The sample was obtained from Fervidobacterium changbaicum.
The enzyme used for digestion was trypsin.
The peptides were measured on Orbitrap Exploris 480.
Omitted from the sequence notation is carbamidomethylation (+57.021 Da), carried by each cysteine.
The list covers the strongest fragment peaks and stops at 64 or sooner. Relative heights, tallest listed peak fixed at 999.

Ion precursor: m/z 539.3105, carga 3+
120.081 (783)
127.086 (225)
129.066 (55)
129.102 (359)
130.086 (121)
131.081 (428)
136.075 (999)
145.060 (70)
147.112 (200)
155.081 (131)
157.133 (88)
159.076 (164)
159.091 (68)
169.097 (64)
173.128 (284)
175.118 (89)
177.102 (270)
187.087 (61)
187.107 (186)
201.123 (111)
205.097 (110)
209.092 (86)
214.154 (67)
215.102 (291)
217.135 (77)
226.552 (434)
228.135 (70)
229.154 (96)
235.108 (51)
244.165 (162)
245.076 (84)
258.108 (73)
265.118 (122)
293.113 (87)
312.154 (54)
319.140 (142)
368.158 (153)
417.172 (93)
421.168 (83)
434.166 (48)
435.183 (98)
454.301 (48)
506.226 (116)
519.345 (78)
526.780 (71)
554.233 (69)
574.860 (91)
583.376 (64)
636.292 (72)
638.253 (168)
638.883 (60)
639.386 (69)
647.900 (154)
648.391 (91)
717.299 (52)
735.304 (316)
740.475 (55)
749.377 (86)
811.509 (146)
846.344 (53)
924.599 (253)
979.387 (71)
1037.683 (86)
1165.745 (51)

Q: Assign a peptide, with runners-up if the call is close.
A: SAYEQILALRPAGVK
Match probability: 0.99

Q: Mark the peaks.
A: 136.075 (imm Y), 131.081 (a2), 129.102 (y1-H2O), 924.599 (y9), 147.112 (y1), 159.076 (b2), 647.900 (y12²⁺), 811.509 (y8), 130.086 (y1-NH3), 229.154 (y2-NH3), 574.860 (y11-NH3²⁺), 1037.683 (y10), 519.345 (y10²⁺), 228.135 (internal-AGV), 639.386 (y12-NH3²⁺), 583.376 (y11²⁺), 638.883 (y12-H2O²⁺), 740.475 (y7), 1165.745 (y11)

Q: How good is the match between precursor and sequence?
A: Expected m/z 539.3104; deviation +0.2 ppm.